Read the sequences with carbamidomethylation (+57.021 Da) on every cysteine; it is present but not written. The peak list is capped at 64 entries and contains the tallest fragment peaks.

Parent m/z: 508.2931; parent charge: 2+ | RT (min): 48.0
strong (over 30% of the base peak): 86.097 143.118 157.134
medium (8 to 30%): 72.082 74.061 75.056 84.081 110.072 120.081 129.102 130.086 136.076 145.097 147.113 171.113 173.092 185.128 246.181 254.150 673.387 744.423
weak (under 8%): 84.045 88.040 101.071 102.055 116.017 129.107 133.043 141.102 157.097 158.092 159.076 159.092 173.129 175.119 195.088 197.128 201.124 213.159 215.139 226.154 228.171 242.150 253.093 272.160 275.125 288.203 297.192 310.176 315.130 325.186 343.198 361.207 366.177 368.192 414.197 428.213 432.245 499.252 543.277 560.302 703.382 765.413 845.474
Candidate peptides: {"GITALQADVK": "99%"}
Mods: none
Chemical formula: C44H78N12O15
Calculated mass: 1014.5710 Da
Bond coverage: 8 of 9
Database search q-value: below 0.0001
Protein's organism: Dicentrarchus labrax
Order not shown by the fragments: G1-I2
Fragment assignments: 147.113 = y1+, 246.181 = y2+, 361.207 = y3+, 432.245 = y4+, 560.302 = y5+, 673.387 = y6+, 744.423 = y7+, 845.474 = y8+, 171.113 = b2+, 272.160 = b3+, 343.198 = b4+, 129.102 = y1-H2O+, 130.086 = y1-NH3+, 228.171 = y2-H2O+, 543.277 = y5-NH3+, 254.150 = b3-H2O+, 325.186 = b4-H2O+, 143.118 = a2+, 145.097 = internal TA-CO, 157.134 = internal AL-CO, 173.092 = internal TA, 185.128 = internal AL, 197.128 = internal IT-H2O, 215.139 = internal IT, 242.150 = internal LQ, 315.130 = internal QAD, 414.197 = internal QADV, 428.213 = internal LQAD, 72.082 = imm. V, 74.061 = imm. T, 84.045 = imm. Q-NH3, 84.081 = imm. K-NH3, 86.097 = imm. L/I, 88.040 = imm. D, 101.071 = imm. Q

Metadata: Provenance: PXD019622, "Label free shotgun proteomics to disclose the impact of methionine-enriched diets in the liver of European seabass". Biological source: Dicentrarchus labrax. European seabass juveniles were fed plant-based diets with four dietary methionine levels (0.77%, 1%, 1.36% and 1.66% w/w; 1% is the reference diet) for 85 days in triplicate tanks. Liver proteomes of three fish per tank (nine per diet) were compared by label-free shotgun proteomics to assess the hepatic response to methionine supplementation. Enzyme used for proteolysis: trypsin. Measurements were performed with Q Exactive as the instrument.